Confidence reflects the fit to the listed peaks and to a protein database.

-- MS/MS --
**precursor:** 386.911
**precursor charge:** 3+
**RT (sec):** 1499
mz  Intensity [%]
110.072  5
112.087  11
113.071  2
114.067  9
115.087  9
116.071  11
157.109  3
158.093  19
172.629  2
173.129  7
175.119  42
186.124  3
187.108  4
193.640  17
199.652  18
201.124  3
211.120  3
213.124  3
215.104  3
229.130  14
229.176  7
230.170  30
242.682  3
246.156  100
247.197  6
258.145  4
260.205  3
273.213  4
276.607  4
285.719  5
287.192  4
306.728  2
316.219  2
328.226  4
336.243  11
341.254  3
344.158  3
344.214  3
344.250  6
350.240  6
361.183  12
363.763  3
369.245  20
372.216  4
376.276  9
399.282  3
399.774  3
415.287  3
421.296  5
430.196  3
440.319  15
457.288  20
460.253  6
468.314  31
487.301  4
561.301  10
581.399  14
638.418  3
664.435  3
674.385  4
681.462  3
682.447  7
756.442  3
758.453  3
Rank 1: [TMT6plex]-RVLTVDAR [99%]
PTMs: a TMT 6/10/11-plex tag on the N-terminus
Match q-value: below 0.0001
Source protein: sn-1-specific diacylglycerol lipase ABHD11 (Abhd11, Q8K4F5)
Species: Mus musculus
Precursor neutral mass: 1157.711 Da
Residues whose order the peaks leave open: none
Identified fragments: 175.119 y1, 246.156 y2, 361.183 y3, 460.253 y4, 561.301 y5, 674.385 y6, 193.640 b1²⁺, 350.240 b4²⁺, 399.774 b5²⁺, 457.288 b6²⁺, 157.109 y1-H2O, 158.093 y1-NH3, 229.130 y2-NH3, 344.158 y3-NH3, 468.314 b2-NH3, 581.399 b3-NH3, 681.462 b4-H2O, 682.447 b4-NH3, 173.129 internal TV-CO, 187.108 internal VD-CO, 201.124 internal TV, 215.104 internal VD, 112.087 imm R-NH3, 230.170 cleaved tag

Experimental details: The material is from Mus musculus. Experimental condition: material: skeletal muscle. Cleaved with trypsin. The measurements were made on Q Exactive HF.